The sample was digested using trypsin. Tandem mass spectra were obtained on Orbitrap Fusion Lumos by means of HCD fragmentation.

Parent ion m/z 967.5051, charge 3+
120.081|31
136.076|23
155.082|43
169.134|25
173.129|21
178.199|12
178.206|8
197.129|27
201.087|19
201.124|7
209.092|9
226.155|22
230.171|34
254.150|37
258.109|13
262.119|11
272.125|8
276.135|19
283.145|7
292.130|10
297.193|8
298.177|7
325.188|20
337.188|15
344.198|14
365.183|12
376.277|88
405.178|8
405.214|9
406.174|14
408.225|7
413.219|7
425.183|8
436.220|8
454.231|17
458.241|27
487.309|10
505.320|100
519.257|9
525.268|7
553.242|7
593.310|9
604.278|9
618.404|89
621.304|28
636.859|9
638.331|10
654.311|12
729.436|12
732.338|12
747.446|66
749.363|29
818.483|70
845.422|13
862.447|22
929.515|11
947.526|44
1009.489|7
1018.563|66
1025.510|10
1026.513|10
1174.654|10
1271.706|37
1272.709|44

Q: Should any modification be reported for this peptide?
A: Yes, namely a TMT 6/10/11-plex tag on K23.

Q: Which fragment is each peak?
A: imm F at 120.081; imm Y at 136.076; int(PG) at 155.082; int(PV-CO) at 169.134; a2 at 173.129; int(PV) at 197.129; int(AE) at 201.087; b2 at 201.124; intact tag at 230.171; int(PGV) at 254.150; int(QE) at 258.109; int(FN) at 262.119; int(AEA) at 272.125; int(FQ) at 276.135; int(YQ) at 292.130; b3 at 298.177; int(PGVA) at 325.188; int(PVF) at 344.198; y1 at 376.277; int(FQE) at 405.178; int(YQL) at 405.214; int(NYQ) at 406.174; int(FNY) at 425.183; int(PGVAE) at 454.231; int(PVFN) at 458.241; y2-H2O at 487.309; y2 at 505.320; int(NYQL) at 519.257; int(PGVAEA) at 525.268; int(FNYQ) at 553.242; y3 at 618.404; int(PVFNY) at 621.304; y4-H2O at 729.436; y4 at 747.446; int(PVFNYQ) at 749.363; y5 at 818.483; y6-H2O at 929.515; y6 at 947.526; y7 at 1018.563; y9 at 1174.654; y10 at 1271.706; y10 13C at 1272.709

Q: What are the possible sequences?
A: SIPVFNYQLYFQEPGVAEAELEK[+229.1629] (high)

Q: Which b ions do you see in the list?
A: b2 and b3.

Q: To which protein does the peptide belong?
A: Bifunctional epoxide hydrolase 2 (Ephx2, P34914), residues 375 to 397.

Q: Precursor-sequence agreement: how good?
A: From the calculated m/z, 967.5022, an error of +3.0 ppm follows.

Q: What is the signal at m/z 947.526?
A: m/z 947.526 is labelled y6, which refers to the last 6 residues (EAELEK), charge 1+.